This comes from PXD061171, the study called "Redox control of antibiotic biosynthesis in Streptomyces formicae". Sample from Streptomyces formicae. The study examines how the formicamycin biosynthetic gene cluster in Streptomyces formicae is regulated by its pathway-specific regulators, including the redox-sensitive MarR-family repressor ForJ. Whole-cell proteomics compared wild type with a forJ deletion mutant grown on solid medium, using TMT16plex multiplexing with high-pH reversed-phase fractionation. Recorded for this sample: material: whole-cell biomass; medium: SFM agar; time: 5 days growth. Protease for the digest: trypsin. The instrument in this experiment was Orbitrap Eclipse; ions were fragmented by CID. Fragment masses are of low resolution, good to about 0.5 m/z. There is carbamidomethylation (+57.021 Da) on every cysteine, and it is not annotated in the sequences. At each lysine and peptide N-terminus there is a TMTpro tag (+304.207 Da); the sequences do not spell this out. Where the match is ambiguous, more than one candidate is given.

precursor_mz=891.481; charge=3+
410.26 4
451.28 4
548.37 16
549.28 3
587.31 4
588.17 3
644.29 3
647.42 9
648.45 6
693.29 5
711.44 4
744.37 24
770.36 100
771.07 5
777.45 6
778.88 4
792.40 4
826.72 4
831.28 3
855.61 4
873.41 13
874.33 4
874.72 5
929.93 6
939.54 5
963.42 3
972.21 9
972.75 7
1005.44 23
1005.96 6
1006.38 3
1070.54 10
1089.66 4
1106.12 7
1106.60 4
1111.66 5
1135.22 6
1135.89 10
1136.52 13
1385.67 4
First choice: HYDVVVVGGGPAGASTAALLATEGR (confidence 90%)
Calculated mass: 2671.4254 Da; Explained intensity: 45%; Cleavages seen: 7 of 24; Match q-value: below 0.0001; Species: Streptomyces formicae; Observed mass: 2671.421 Da; Order not shown by the fragments: H1-V4, P11-A14, S15-T16, A17-L20, T22-R25
Annotated peaks: 770.36 is y18-H2O++ or y18-NH3++; 1005.44 is b19-H2O++ or b19-NH3++; 1070.54 is b20++; 1106.12 is b21++; 1385.67 is y15; 451.28 is y9++; 410.26 is b4++; 1089.66 is y11; 778.88 is y18++; 792.40 is b14++